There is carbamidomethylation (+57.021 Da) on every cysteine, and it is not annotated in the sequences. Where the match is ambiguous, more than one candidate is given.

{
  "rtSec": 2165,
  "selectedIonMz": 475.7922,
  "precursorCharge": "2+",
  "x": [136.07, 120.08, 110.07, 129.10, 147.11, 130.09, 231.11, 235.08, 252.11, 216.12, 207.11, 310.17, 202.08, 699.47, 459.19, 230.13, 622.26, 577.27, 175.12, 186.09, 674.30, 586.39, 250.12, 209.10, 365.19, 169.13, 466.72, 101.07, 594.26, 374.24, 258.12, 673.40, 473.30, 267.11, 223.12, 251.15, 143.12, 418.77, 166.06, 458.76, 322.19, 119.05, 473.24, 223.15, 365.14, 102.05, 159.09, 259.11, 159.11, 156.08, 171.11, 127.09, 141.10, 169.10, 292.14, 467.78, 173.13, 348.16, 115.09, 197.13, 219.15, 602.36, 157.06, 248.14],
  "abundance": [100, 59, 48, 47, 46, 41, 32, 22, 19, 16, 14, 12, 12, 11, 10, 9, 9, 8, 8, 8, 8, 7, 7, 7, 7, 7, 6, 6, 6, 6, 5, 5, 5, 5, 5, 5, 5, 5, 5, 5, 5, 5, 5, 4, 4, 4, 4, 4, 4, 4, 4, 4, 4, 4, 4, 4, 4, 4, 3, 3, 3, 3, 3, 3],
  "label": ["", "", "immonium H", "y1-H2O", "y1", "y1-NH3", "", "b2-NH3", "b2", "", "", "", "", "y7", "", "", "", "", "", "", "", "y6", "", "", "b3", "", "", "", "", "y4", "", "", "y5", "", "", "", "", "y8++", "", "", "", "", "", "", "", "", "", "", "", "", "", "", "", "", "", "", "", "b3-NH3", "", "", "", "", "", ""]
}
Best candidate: NHLLVGGIK, 99%
PTMs: none | Error: -1.1 ppm | Intensity explained: 36% | Bonds covered: 6 of 8

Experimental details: The protease used was trypsin. Run on Q Exactive, fragmented with HCD.